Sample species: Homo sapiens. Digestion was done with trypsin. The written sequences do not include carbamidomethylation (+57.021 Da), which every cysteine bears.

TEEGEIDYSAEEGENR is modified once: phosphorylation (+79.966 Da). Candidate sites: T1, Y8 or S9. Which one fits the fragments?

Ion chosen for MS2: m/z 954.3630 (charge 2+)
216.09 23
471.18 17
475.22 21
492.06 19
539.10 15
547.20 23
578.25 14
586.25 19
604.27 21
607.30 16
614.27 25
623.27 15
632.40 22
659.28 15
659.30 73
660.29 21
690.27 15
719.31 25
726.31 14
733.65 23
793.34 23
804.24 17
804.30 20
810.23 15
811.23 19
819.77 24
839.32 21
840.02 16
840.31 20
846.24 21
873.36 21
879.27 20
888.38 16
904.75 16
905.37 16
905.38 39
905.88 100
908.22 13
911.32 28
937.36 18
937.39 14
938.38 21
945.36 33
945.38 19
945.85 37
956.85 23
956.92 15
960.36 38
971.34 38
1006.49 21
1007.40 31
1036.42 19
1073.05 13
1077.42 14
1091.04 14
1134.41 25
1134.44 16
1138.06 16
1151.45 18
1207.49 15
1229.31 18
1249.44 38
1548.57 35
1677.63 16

There is a fit between b8 at 937.39 and y8 at 971.34 and S9, and none between b8 at 937.39 and y8 at 971.34 and Y8. Fits S9, not T1: y8 at 971.34, y10 at 1249.44 and y13 at 1548.57. The modification is located at S9, i.e. TEEGEIDYS[Phospho]AEEGENR.

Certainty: 85%
Competing matches: TEEGEIDY[Phospho]SAEEGENR, probability 15%
Identified fragments (best match):
y4: 475.22
y5: 604.27
y8: 971.34
y9: 1134.41
y10: 1249.44
y13: 1548.57
y14: 1677.63
y14^2: 839.32
b6: 659.28
b8: 937.39
y5-18: 586.25
y8-98: 873.36
y9-98: 1036.42
y10-98: 1151.45
b10-98: 1077.42
p-98^2: 905.38
p-18^2: 945.36
p-17^2: 945.85